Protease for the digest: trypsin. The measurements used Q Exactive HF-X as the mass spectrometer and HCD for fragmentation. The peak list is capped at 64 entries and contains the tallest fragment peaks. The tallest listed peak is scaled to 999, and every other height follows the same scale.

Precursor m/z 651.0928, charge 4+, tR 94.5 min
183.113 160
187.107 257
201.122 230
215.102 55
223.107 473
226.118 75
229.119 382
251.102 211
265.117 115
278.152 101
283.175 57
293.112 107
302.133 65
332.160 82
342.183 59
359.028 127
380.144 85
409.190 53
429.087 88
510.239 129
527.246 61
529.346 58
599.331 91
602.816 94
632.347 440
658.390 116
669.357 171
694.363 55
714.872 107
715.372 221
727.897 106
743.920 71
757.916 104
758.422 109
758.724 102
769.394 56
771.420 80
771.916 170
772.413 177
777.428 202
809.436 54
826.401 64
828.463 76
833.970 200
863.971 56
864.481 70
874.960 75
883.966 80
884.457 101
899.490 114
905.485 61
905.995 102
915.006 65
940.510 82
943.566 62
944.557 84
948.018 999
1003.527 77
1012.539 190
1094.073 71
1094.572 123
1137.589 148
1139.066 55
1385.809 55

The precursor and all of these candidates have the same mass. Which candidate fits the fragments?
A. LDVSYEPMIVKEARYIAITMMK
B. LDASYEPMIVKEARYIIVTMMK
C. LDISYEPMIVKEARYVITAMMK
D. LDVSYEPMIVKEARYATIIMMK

LDVSYEPMIVKEARYIAITMMK, listed as A. A count of matched b and y ions gives 16 for A, 4 for B, 4 for C and 14 for D.

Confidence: 0.99
Interpreted peaks: y2 = 278.152 | y3 = 409.190 | y4 = 510.239 | y6 = 694.363 | y10^2 = 599.331 | y12^2 = 727.897 | y13^2 = 777.428 | y14^2 = 833.970 | y15^2 = 899.490 | y16^2 = 948.018 | y16^3 = 632.347 | y17^2 = 1012.539 | y18^2 = 1094.073 | y19^2 = 1137.589 | y19^3 = 758.724 | b2 = 229.119 | y17-H2O^2 = 1003.527 | a2 = 201.122 | int VS = 187.107 | int DV = 215.102 | int SY-CO = 223.107 | int SY = 251.102 | int YE-CO = 265.117 | int YE = 293.112 | int DVS = 302.133 | int PMI = 342.183 | int SYE = 380.144 | y18^2 M+1 = 1094.572